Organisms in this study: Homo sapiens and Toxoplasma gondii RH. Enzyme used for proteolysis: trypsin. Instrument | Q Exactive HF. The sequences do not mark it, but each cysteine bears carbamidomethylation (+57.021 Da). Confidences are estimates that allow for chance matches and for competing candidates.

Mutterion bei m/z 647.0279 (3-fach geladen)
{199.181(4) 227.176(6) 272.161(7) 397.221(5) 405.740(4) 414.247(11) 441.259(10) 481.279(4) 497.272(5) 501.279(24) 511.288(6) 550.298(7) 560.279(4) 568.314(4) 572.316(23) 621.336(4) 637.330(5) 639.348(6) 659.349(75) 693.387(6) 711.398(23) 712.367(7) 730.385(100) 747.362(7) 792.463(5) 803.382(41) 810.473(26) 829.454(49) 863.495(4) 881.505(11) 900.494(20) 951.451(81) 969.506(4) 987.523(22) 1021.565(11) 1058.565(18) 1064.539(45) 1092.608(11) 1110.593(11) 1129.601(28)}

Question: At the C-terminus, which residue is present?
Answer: R, arginine.

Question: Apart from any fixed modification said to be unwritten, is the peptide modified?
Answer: Negative.

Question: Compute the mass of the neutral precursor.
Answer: First m/z − 1.00728, then × 3: 1938.062 Da.

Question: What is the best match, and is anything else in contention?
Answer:
1. TGLLSPAAVAASAVASASPAAR - 99%

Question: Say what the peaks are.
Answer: 199.181 (int LL-CO), 227.176 (int LL), 272.161 (b3), 397.221 (y4-NH3), 414.247 (y4), 481.279 (int PAAVAA), 501.279 (y5), 572.316 (y6), 659.349 (y7), 693.387 (b8-H2O), 711.398 (b8), 730.385 (y8), 792.463 (b9-H2O), 810.473 (b9), 829.454 (y9), 863.495 (b10-H2O), 881.505 (b10), 900.494 (y10), 969.506 (y11-H2O), 987.523 (y11), 1021.565 (b12-H2O), 1058.565 (y12), 1092.608 (b13-H2O), 1129.601 (y13)

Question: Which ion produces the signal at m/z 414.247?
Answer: The peak at m/z 414.247 comes from y4, that is, the last 4 residues (PAAR), charge 1+.

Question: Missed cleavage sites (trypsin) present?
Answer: No site was missed.